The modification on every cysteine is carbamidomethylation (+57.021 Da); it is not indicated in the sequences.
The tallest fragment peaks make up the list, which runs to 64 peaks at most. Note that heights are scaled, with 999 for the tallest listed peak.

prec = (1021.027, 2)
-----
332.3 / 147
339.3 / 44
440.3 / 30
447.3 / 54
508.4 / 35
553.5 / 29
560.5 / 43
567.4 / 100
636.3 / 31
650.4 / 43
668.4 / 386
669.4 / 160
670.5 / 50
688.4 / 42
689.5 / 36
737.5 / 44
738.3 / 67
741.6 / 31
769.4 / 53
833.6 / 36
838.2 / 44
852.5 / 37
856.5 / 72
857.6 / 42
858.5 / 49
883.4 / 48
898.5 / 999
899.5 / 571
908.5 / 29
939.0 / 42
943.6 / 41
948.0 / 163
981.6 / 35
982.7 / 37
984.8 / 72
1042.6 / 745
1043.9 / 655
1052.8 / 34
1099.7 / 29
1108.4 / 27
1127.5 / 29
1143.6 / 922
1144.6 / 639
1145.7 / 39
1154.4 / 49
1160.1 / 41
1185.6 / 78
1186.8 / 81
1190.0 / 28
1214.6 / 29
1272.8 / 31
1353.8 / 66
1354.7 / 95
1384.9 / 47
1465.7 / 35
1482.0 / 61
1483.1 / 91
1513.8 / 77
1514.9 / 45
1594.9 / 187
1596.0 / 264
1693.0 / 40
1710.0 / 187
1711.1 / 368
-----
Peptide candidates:
  [-17.0265]-QTIIRSSSSVTPLQLDPSE, probability 0.99
Monoisotopic mass: 2040.0375 Da | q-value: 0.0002
Peak identities: 332.3 = y3, 447.3 = y4, 560.5 = y5, 567.4 = a5, 668.4 = b13-18^2+, 688.4 = y6, 769.4 = b7, 856.5 = b8, 857.6 = b8 13C, 858.5 = y16^2+, 898.5 = y8, 899.5 = y8 13C, 943.6 = b9, 981.6 = y9-18, 1042.6 = b10, 1143.6 = b11, 1144.6 = b11 13C, 1185.6 = y11, 1353.8 = b13, 1594.9 = b15, 1693.0 = b16-17, 1710.0 = b16

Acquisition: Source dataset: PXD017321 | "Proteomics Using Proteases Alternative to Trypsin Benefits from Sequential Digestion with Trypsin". organism=Schizosaccharomyces pombe OY26. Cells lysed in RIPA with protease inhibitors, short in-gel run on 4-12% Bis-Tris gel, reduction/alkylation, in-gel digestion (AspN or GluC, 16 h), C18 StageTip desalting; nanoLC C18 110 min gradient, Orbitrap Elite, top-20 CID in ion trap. Experimental condition: strain: oy26; material: whole cell lysate; extract: in-gel digest with GluC. Proteins were proteolysed with Glu-C. The fragmentation method was CID, and the measurements were made on LTQ Orbitrap Elite. Fragment masses are of low resolution, good to about 0.5 m/z.